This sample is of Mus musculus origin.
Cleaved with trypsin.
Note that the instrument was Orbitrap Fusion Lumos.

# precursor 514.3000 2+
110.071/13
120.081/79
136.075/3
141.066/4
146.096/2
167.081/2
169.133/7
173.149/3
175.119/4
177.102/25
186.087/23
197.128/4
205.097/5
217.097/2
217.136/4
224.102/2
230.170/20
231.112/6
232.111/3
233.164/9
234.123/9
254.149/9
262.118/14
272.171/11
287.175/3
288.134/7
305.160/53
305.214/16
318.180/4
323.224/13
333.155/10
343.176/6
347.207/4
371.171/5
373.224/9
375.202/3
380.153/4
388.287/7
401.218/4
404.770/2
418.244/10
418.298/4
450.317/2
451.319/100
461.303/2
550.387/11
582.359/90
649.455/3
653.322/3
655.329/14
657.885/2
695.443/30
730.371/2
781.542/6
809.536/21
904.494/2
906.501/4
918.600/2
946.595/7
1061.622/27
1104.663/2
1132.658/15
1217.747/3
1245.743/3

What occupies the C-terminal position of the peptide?
K = lysine.

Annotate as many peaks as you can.
- 451.32: y1
- 582.36: y2
- 695.44: y3
- 186.09: b3
- 333.16: b4
- 305.16: a4
- 177.10: GF-CO internal
- 205.10: GF internal
- 262.12: GGF internal
- 318.18: GFL internal
- 375.20: GGFL internal
- 120.08: imm. F
- 305.21: whole tag

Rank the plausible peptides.
AGGFLMK[TMTpro]
Reliability: 0.90